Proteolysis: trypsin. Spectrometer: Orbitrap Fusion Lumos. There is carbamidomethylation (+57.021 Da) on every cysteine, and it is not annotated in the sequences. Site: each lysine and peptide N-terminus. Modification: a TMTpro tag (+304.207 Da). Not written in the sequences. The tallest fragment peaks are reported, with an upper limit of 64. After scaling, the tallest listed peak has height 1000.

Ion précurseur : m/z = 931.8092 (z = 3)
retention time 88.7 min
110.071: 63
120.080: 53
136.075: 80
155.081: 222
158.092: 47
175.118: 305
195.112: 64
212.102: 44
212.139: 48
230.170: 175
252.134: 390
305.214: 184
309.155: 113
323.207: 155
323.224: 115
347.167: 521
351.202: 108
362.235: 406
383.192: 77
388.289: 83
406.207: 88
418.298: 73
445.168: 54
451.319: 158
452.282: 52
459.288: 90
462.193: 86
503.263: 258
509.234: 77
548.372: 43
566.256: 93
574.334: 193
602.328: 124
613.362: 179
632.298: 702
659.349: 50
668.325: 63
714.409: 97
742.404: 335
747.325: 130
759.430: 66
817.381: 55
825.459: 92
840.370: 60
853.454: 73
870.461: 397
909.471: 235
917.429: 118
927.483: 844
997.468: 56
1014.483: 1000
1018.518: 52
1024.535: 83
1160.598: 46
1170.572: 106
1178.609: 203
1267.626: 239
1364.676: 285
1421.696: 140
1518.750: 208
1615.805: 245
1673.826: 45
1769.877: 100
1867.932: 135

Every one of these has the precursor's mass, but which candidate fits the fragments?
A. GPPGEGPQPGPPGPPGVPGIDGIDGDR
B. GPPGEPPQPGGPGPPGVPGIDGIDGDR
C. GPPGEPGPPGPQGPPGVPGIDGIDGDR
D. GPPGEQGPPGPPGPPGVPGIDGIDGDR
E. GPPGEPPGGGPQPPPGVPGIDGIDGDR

D, namely GPPGEQGPPGPPGPPGVPGIDGIDGDR. Match counts for b and y ions: 20 for A, 16 for B, 15 for C, 22 for D and 14 for E.

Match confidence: secure
Peak annotations: y(10) 1014.483; b(7) 927.483; y(6) 632.298; y(3) 347.167; b(1) 362.235; b(6) 870.461; internal-PPG 252.134; b(5) 742.404; y(1) 175.118; y(14) 1364.676; internal-PPGPPG 503.263; y(17) 1615.805; y(13) 1267.626; b(7)-H2O 909.471; internal-PG 155.081; y(16) 1518.750; b(10) 1178.609; tag ion 305.214; b(4) 613.362; y(15) 1421.696; y(7) 747.325; y(9) 917.429; internal-GPPG 309.155; internal-PPGV 351.202; y(12) 1170.572; y(19) 1769.877; a(5) 714.409; internal-PPGEQG 566.256; b(2) 459.288; internal-PGPPG 406.207; y(4) 462.193; b(8) 1024.535; internal-PGID 383.192; internal-PPGEQ 509.234; internal-PP 195.112; y(4)-NH3 445.168; y(1)-NH3 158.092; b(10)-H2O 1160.598